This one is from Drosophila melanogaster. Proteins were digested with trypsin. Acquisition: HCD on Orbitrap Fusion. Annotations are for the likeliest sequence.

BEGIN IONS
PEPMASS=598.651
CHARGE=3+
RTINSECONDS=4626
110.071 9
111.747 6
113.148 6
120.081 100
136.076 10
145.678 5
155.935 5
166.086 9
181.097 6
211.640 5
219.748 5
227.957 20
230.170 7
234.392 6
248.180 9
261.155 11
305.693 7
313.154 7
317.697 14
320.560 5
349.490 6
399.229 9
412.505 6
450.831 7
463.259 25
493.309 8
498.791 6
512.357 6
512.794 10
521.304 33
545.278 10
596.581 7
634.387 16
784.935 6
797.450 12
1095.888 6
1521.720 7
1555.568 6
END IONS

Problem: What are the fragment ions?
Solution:
166.086: y_1
313.154: y_2
521.304: b_3
261.155: b_3^2
634.387: b_4
317.697: b_4^2
797.450: b_5
399.229: b_5^2
463.259: b_6^2
512.794: b_7^2
493.309: a_3
110.071: immonium H
120.081: immonium F
136.076: immonium Y
230.170: intact tag

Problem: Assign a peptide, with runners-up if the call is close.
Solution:
1. [TMT6plex]-GPHIYQVTPSATFF (very strong)

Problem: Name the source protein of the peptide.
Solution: Proteasome subunit alpha type-1 (Prosalpha6, P12881), residues 141 to 154.

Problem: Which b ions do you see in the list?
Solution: b3, b4, b5, b6 and b7.

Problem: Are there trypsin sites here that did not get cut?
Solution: It has none.